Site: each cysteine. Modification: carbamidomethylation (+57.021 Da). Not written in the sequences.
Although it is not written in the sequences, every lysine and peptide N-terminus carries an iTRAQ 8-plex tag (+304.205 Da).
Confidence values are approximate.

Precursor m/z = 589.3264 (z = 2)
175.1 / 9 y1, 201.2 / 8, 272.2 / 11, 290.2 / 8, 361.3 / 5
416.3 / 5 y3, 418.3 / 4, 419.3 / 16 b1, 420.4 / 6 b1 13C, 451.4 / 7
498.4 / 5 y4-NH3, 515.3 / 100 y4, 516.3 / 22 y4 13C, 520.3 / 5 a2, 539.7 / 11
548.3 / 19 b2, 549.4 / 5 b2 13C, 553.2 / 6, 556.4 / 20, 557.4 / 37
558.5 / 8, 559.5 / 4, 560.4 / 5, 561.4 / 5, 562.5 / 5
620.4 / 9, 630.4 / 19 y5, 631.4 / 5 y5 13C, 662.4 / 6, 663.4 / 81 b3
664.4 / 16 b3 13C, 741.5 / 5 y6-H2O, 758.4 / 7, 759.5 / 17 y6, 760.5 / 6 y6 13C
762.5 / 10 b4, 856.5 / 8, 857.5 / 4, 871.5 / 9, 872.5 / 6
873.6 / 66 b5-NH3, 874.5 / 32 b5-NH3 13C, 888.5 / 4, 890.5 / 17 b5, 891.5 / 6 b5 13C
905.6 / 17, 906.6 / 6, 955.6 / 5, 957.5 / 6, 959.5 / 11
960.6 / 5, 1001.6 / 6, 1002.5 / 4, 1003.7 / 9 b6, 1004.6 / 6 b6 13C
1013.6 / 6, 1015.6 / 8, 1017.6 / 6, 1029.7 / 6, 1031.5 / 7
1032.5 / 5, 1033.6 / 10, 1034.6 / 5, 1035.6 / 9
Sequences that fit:
1. NEDVQLR (almost certain, 99%)
Modifications: only the fixed ones
Theoretical neutral mass: 1176.6406 Da
Error: -2.0 ppm
Share of listed intensity explained: 60%
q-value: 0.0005

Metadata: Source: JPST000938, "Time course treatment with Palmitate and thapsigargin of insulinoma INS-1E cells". The sample material stems from Rattus rattus. Conditions of this sample: material: INS-1E insulinoma cells; strain: INS-1E. The sample was digested using trypsin. MS2 spectra: CID, acquired on LTQ Orbitrap Velos. Expect fragment mass errors of up to 0.5 m/z.